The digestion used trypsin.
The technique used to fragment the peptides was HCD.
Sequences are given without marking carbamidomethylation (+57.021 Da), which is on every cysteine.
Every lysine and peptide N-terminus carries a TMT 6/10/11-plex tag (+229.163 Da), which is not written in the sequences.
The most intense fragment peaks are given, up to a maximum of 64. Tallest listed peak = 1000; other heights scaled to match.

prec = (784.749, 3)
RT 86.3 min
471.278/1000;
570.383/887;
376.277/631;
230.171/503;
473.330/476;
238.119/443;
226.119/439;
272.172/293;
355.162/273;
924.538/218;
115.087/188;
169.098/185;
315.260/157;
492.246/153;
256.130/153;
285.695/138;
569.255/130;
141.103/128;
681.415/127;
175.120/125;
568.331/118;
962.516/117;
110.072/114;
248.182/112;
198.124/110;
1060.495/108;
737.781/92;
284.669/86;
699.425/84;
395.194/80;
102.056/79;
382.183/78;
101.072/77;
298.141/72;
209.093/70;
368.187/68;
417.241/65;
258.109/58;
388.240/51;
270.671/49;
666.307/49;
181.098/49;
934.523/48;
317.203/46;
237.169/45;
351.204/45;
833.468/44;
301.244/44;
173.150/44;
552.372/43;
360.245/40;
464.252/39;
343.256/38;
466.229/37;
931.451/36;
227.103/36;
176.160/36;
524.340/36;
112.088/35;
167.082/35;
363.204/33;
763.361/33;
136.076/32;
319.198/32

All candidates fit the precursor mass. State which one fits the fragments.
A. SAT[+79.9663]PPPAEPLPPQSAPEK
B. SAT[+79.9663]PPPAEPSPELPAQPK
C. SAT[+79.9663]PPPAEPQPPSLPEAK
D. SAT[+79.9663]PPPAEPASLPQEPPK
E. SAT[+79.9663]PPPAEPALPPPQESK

Best fit: D

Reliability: almost certain
Assigned peaks: 471.278 -> b3-H3PO4; 570.383 -> y3; 376.277 -> y1; 230.171 -> whole tag; 473.330 -> y2; 238.119 -> int(PAS-H2O); 226.119 -> int(PQ); 355.162 -> int(PQE); 924.538 -> y6; 169.098 -> int(PA); 492.246 -> int(PPPAE); 256.130 -> int(PAS); 285.695 -> y3^2; 569.255 -> b3; 141.103 -> int(PA-CO); 681.415 -> y4-H2O; 568.331 -> b4-H3PO4; 962.516 -> b8-H3PO4; 198.124 -> int(PQ-CO); 1060.495 -> b8; 699.425 -> y4; 395.194 -> int(PPAE); 102.056 -> imm E; 101.072 -> imm Q; 298.141 -> int(PAE); 209.093 -> int(EP-H2O); 258.109 -> int(QE); 388.240 -> b2; 666.307 -> b4; 317.203 -> b1; 237.169 -> y2^2; 833.468 -> b7-H3PO4; 552.372 -> y3-H2O; 360.245 -> a2; 466.229 -> int(PAEPA); 931.451 -> b7; 227.103 -> int(EP); 363.204 -> int(PPPA); 763.361 -> b5